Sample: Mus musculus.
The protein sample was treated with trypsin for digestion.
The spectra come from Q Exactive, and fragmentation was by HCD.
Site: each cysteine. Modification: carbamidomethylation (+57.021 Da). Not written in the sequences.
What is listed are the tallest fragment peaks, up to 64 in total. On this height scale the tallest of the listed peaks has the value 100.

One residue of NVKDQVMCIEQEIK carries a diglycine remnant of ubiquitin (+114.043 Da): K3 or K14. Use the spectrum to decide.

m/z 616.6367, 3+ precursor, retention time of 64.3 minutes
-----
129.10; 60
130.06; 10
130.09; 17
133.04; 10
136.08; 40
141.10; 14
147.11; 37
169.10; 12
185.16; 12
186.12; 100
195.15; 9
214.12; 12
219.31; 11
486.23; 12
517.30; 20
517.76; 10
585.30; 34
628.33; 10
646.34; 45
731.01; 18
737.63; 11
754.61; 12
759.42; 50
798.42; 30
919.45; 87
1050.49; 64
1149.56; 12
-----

It sits on K3: NVK(gg)DQVMCIEQEIK. K3 fits y6 at 759.42, y7 at 919.45 and y8 at 1050.49; the alternative, K14, fails to.

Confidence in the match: 99%
Labelled peaks: 129.10 = y1-H2O, 130.09 = y1-NH3, 133.04 = imm. C(cam), 147.11 = y1, 186.12 = a2, 214.12 = b2, 486.23 = internal K(gg)DQ, 517.30 = y4, 585.30 = internal VK(gg)DQ, 628.33 = y5-H2O, 646.34 = y5, 759.42 = y6, 798.42 = b6, 919.45 = y7, 1050.49 = y8, 1149.56 = y9